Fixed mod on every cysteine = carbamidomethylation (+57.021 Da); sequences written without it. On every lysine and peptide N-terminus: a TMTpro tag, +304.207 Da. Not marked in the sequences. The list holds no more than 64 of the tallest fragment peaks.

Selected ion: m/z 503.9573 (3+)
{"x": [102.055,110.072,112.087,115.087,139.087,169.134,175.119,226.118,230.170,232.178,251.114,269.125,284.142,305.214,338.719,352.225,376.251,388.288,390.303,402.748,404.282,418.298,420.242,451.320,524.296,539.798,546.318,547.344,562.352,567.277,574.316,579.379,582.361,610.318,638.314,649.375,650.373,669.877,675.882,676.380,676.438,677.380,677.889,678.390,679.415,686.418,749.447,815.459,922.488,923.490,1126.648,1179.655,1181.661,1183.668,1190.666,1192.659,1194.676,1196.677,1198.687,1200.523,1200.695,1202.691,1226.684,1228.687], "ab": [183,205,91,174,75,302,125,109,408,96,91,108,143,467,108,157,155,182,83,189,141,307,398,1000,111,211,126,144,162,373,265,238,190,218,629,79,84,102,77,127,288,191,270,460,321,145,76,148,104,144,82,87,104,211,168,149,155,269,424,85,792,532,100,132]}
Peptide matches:
1) DM[Oxidation]APVPQK, 99%
Modified residues: oxidation on M2
Formula: C54[13C]14H114N12[15N]4O19S
Measured neutral mass: 1508.850 Da
Identified fragments: 305.214 -> tag ion; 338.719 -> y3++; 420.242 -> b1; 451.320 -> y1; 562.352 -> y2-NH3; 567.277 -> b2; 574.316 -> b3-CH4SO; 579.379 -> y2; 610.318 -> a3; 638.314 -> b3; 676.438 -> y3

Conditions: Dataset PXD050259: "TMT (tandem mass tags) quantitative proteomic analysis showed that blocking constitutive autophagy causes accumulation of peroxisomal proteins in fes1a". The origin of the sample is Arabidopsis thaliana. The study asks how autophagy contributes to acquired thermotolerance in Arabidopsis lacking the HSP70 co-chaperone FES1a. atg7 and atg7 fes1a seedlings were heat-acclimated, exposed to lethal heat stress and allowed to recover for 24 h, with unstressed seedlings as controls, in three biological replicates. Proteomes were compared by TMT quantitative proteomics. The sample: material: seedlings; medium: MS solid medium. The protease here was trypsin. MS2 spectra: HCD, acquired on Q Exactive HF.